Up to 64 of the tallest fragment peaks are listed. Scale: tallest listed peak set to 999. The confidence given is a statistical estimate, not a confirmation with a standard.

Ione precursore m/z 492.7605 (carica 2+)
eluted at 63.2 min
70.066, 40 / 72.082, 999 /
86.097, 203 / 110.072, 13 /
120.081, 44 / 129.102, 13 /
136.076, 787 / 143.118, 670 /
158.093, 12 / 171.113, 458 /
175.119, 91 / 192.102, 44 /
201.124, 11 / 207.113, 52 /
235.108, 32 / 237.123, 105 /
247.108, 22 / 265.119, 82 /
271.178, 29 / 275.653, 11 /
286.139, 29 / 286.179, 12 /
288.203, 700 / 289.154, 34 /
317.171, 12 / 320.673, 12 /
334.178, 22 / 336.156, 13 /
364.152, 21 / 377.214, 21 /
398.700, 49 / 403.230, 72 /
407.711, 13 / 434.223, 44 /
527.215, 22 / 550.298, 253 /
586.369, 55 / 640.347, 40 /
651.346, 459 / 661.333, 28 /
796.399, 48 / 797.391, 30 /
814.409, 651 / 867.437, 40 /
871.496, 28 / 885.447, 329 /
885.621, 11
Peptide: VAYTFDLR
Certainty: 99%
Competing matches: none close
PTMs: none | Precursor mass error: -1.2 ppm | Bond coverage: 7 of 7 | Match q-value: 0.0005 | Neutral mass: 983.506 Da | Order not shown by the fragments: none
Fragment ions: 72.082 V immonium | 86.097 L/I immonium | 120.081 F immonium | 136.076 Y immonium | 143.118 a2 | 158.093 y1-NH3 | 171.113 b2 | 175.119 y1 | 207.113 int. AY-CO | 235.108 int. AY | 237.123 int. YT-CO | 247.108 int. YT-H2O | 265.119 int. YT | 271.178 y2-NH3 | 275.653 y4++ | 288.203 y2 | 317.171 y5-H2O++ | 334.178 b3 | 336.156 int. AYT | 364.152 int. TFD | 398.700 y6-H2O++ | 403.230 y3 | 407.711 y6++ | 434.223 y7-H2O++ | 527.215 int. YTFD | 550.298 y4 | 651.346 y5 | 796.399 y6-H2O | 814.409 y6 | 867.437 y7-H2O | 885.447 y7

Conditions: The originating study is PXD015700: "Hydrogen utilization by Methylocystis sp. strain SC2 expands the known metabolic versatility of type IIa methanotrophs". Species sampled: Methylocystis hydrogenophila. Enzyme: trypsin. Mass spectrometer: Q Exactive.